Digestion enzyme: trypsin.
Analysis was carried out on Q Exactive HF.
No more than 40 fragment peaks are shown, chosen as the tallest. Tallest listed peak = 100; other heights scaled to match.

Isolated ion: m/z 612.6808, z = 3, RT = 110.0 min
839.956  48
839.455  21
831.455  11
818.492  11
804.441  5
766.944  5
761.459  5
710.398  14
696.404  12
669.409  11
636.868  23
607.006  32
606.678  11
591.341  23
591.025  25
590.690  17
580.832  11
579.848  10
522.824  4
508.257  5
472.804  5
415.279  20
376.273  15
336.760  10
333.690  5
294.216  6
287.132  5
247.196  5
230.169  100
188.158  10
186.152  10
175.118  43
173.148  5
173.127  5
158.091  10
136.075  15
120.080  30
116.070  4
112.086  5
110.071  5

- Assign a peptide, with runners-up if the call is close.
  [TMT6plex]-K[TMT6plex]LENTNNFLER (confident, 99%)

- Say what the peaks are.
  230.169 cleaved tag, 175.118 y1, 607.006 precursor-NH3 3+, 120.080 immonium F, 636.868 b7 2+, 415.279 b3 2+, 710.398 b8 2+, 606.678 precursor-H2O 3+, 831.455 b10 2+, 579.848 b6 2+, 158.091 y1-NH3, 294.216 b1 2+, 112.086 immonium R-NH3, 287.132 y2-NH3, 766.944 b9 2+, 522.824 b5 2+

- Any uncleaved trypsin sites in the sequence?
  1; cleavage was missed after K1.

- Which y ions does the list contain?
  y1.

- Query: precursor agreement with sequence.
  The calculated m/z equals 612.6842; accordingly, the error equals -5.5 ppm.

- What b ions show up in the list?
  b1, b3, b5, b6, b7, b8, b9 and b10.